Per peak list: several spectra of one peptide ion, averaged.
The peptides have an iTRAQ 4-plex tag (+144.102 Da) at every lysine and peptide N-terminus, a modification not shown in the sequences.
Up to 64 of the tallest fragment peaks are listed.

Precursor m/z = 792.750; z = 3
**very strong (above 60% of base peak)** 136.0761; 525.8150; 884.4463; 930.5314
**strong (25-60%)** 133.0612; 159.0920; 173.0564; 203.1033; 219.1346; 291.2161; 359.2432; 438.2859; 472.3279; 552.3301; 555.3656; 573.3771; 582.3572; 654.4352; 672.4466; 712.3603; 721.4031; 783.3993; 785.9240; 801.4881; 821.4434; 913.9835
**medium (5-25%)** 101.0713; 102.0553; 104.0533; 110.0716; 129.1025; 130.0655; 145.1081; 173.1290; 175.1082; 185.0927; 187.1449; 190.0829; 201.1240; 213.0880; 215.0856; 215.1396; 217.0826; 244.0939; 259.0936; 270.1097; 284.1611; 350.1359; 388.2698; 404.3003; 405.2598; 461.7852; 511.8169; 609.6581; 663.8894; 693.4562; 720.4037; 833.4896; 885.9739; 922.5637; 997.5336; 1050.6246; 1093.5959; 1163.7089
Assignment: KYITQQLYDEAQGVMTTV
Probability correct: 99%
Modified residues: only the fixed ones; Formula: C100[13C]6H170N24[15N]2O33S; Residues whose order the peaks leave open: K1-I3, T4-Q5, Q12-G13, V14-T16, T17-V18
Peaks accounted for: imm(Q) at 101.0713, imm(E) at 102.0553, imm(M) at 104.0533, imm(Y) at 136.0761, cleaved tag at 145.1081, y2-H2O at 201.1240, y2 at 219.1346, b5^2 at 461.7852, b6^2 at 525.8150, b7^2 at 582.3572, b8^2 at 663.8894, b3 at 693.4562, b9^2 at 721.4031, b10^2 at 785.9240, b11^2 at 821.4434, b13^2 at 913.9835, b5 at 922.5637, b6 at 1050.6246, b7 at 1163.7089

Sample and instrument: Taxonomy: Plasmodium falciparum. Fragmentation was done with HCD.